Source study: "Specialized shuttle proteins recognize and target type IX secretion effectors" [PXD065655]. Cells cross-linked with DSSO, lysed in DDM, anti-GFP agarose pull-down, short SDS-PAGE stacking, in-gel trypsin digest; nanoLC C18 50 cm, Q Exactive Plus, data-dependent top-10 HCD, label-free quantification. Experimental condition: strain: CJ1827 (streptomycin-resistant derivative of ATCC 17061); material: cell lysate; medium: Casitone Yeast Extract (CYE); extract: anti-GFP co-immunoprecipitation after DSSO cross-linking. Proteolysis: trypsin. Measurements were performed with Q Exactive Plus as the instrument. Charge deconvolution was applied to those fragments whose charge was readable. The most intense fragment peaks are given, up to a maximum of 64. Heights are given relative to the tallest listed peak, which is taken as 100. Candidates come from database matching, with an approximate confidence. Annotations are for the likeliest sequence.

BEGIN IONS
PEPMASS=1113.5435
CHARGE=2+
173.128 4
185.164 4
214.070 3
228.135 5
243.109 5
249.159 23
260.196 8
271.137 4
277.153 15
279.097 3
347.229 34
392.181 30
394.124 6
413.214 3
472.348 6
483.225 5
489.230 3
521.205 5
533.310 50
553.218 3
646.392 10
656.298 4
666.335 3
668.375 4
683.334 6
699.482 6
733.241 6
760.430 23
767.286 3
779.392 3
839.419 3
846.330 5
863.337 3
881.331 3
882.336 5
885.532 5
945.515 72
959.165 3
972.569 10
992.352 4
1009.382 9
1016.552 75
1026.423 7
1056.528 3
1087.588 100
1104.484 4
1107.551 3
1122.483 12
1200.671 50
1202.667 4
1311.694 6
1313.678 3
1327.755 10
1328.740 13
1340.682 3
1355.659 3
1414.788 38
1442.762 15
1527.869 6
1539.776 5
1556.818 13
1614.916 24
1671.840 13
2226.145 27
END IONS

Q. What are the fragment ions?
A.
* 260.20 = y2
* 347.23 = y3
* 533.31 = y4
* 646.39 = y5
* 760.43 = y6
* 945.52 = y8
* 1016.55 = y9
* 1087.59 = y10
* 1200.67 = y11
* 1328.74 = y12
* 1442.76 = y13
* 1556.82 = y14
* 1671.84 = y15
* 277.15 = b2
* 392.18 = b3
* 1026.42 = b8
* 1311.69 = y12-NH3
* 1539.78 = y14-NH3
* 767.29 = b6-NH3
* 881.33 = b7-NH3
* 1009.38 = b8-NH3
* 1122.48 = b9-NH3
* 249.16 = a2
* 228.14 = int NI
* 243.11 = int NQ
* 279.10 = int DY
* 394.12 = int DYD
* 413.21 = int GQNI

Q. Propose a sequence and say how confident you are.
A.
- YLDYDNNQLAAGQNIWSLK | 0.99

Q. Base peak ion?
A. The peak at m/z 1087.588 is the ion y10, which here means the last 10 residues (AAGQNIWSLK), charge 1+.

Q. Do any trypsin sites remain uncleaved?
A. It has none.